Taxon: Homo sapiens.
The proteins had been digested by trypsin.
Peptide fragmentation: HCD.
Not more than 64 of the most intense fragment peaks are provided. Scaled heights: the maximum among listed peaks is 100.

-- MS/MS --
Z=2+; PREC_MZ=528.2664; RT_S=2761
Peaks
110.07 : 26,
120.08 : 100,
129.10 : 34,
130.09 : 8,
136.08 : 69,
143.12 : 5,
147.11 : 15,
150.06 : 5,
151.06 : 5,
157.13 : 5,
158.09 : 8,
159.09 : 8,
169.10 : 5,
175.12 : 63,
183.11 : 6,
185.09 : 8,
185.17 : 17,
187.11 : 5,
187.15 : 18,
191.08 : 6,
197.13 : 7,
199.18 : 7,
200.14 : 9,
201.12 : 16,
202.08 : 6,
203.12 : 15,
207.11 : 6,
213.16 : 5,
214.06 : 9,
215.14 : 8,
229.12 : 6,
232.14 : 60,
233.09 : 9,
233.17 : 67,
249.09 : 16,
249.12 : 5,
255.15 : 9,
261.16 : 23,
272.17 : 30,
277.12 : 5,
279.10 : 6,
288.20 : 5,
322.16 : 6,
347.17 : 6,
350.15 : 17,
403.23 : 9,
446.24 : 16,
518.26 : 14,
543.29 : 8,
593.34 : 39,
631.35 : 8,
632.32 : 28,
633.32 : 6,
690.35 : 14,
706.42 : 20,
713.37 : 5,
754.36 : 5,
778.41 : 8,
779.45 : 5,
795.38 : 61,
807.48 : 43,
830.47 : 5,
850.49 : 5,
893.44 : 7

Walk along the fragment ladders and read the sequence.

The precursor appears at m/z 528.2664 with charge 2+; its neutral mass is 1054.518 Da.

Take water plus a proton (19.018) as the start and read the y series from the C-terminus:
y1 175.12: +156.10 = R
y2 232.14: +57.02 = G
y3 347.17: +115.03 = D
y4 446.24: +99.07 = V
y5 632.32: +186.08 = W
y6 795.38: +163.06 = Y
Remaining mass between the last y ion and MH+: 260.15 = a gap consistent with F + L/I

That gives [gap 260.15]YWVDGR; these steps do not settle the rest.

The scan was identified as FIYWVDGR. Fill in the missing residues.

FI weighs 260.152, for the gap of 260.15.
Total: 1054.524 Da calculated, 1054.518 Da from the precursor.

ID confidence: 90%
Peaks accounted for: y1 175.12, y2 232.14, y3 347.17, y4 446.24, y5 632.32, y6 795.38, b2 261.16, y1-NH3 158.09, a2 233.17, int. YW-CO 322.16, int. YW 350.15, imm F 120.08, imm Y 136.08, imm W 159.09